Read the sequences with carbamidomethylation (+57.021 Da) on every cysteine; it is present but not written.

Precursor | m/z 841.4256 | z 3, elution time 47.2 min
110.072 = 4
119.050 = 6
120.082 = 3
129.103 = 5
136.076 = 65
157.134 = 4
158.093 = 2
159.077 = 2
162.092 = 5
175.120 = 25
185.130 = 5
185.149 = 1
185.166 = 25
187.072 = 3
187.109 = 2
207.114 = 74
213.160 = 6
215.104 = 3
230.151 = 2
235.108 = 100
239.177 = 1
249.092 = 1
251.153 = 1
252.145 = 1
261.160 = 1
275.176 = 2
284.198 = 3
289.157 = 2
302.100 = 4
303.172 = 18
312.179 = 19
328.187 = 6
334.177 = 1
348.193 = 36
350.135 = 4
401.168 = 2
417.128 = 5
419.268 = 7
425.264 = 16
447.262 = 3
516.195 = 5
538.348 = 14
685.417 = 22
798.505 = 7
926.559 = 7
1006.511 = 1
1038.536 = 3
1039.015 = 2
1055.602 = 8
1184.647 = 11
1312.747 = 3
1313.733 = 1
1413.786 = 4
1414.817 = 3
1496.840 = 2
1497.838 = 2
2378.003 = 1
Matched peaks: y1 +R (175.12) | y2 +H (312.18) | y3 +L (425.26) | y4 +L (538.35) | y5 +F (685.42) | y6 +I (798.51) | y7 +Q (926.56) | y8 +E (1055.60) | y9 +E (1184.65) | y10 +K (1312.75) | y11 +T (1413.79) | b2 +YA (235.11) | b3 +L (348.19) | b4 +V (447.26) | y1-NH3 (158.09) | a2 (207.11) | a4 (419.27) | int(AL-CO) (157.13) | int(DA-CO) (159.08) | int(AL) (185.13) | int(LV-CO) (185.17) | int(DA) (187.07) | int(VD-CO) (187.11) | int(LV) (213.16) | int(VD) (215.10) | int(TK) (230.15) | int(M(+15.99)T) (249.09) | int(LH) (251.15) | int(IF) (261.16) | int(ALV) (284.20) | int(DAD) (302.10) | int(LVD) (328.19) | int(VDAD) (401.17) | int(DADD) (417.13) | H immonium (110.07) | F immonium (120.08) | Y immonium (136.08)
Call: YALVDADDVM(+15.99)TKEEQIFLLHR, probability 0.99
Modifications: oxidation on M10 | Formula: C112H176N28O36S | Precursor mass error: +1.1 ppm | Bonds covered: 14 of 20 | Protein match: Parathyroid hormone/parathyroid hormone-related peptide receptor (PTH1R, Q03431) | Location: 23-43 | Precursor neutral mass: 2521.255 Da | Order not fixed by the main ion series: Y1-A2, D5-M10

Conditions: Sample source (organism): Homo sapiens. The fragmentation method was HCD.